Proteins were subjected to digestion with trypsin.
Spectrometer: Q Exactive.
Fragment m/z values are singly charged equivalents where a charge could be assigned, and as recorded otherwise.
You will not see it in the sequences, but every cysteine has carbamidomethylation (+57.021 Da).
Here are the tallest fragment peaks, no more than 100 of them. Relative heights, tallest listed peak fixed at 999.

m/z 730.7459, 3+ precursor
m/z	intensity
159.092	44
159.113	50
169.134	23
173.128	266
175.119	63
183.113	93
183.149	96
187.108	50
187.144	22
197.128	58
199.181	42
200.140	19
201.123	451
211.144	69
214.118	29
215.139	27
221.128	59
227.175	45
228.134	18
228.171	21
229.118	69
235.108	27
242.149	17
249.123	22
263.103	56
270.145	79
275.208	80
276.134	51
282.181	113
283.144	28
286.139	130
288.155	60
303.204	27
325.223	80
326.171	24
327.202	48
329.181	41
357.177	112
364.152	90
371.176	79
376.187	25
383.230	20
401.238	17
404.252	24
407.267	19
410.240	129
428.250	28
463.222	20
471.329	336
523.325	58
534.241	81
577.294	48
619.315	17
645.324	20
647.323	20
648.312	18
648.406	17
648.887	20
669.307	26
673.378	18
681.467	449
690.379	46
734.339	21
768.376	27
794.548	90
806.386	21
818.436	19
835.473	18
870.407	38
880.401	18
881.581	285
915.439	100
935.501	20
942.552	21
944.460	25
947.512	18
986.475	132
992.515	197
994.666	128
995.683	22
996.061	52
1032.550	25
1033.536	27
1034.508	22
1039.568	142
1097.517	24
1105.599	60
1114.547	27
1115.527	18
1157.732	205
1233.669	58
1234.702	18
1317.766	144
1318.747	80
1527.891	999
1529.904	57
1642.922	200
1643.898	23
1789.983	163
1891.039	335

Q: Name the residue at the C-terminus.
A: Lysine, K.

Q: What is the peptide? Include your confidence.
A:
- ISVTFDPLCYLSLPLPVKK	99%

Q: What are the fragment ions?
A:
159.113  internal SV-CO
169.134  internal PV-CO
173.128  a2
183.113  b2-H2O
183.149  internal PL-CO
187.108  internal SV
197.128  internal PV
201.123  b2
211.144  internal PL
221.128  internal TF-CO
228.171  internal VK
235.108  internal FD-CO
249.123  internal TF
263.103  internal FD
270.145  internal SVT-H2O
275.208  y2
282.181  b3-H2O
288.155  internal SVT
325.223  internal PVK
326.171  internal DPL
364.152  internal TFD
371.176  internal PLC
383.230  b4-H2O
401.238  b4
407.267  internal PLPV
463.222  internal VTFD
471.329  y4
534.241  internal PLCY
645.324  b6-H2O
647.323  internal PLCYL
681.467  y6
794.548  y7
881.581  y8
994.666  y9
1157.732  y10
1317.766  y11
1527.891  y13
1642.922  y14
1789.983  y15
1891.039  y16